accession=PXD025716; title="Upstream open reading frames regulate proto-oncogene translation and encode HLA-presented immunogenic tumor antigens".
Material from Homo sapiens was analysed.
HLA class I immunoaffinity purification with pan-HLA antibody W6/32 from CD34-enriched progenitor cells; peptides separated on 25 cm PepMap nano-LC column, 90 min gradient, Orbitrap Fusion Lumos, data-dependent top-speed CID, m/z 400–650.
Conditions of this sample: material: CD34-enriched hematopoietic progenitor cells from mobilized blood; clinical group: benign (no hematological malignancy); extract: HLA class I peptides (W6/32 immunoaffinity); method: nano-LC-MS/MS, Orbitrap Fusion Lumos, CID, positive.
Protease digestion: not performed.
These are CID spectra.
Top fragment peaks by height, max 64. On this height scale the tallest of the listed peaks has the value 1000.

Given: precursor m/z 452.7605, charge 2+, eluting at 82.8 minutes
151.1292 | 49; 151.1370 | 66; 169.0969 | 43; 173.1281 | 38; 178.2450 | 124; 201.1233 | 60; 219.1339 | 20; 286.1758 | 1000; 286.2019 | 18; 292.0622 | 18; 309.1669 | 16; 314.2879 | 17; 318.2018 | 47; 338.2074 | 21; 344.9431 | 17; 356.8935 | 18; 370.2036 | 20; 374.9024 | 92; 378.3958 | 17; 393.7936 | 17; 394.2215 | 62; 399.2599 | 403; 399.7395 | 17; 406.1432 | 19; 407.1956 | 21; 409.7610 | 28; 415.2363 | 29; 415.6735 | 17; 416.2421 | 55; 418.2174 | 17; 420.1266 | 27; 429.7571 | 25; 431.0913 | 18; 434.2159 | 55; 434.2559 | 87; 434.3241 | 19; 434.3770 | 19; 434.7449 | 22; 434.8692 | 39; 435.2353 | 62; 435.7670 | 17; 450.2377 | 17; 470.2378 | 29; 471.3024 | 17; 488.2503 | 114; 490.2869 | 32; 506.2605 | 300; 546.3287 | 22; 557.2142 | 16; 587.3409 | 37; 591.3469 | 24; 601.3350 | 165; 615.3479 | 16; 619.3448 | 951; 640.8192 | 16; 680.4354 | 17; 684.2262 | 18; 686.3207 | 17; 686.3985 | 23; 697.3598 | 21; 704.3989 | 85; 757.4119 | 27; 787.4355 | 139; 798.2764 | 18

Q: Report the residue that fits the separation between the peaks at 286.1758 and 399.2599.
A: A difference of 113.0841 is observed; it matches leucine or isoleucine (L/I), residue mass 113.0841.

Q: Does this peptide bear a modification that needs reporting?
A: No reportable modification.

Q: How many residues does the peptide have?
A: Residues: 9.

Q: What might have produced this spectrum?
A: SLASFIPAV
Assignment confidence: secure, 99%

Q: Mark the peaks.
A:
* 286.18 = y3
* 399.26 = y4
* 546.33 = y5
* 704.40 = y7
* 201.12 = b2
* 506.26 = b5
* 619.34 = b6
* 787.44 = b8
* 615.35 = y6-H2O
* 488.25 = b5-H2O
* 601.34 = b6-H2O
* 173.13 = a2
* 591.35 = a6
* 169.10 = internal-PA

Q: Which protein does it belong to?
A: HAUS augmin-like complex subunit 1 (HAUS1, Q96CS2), residues 111 to 119.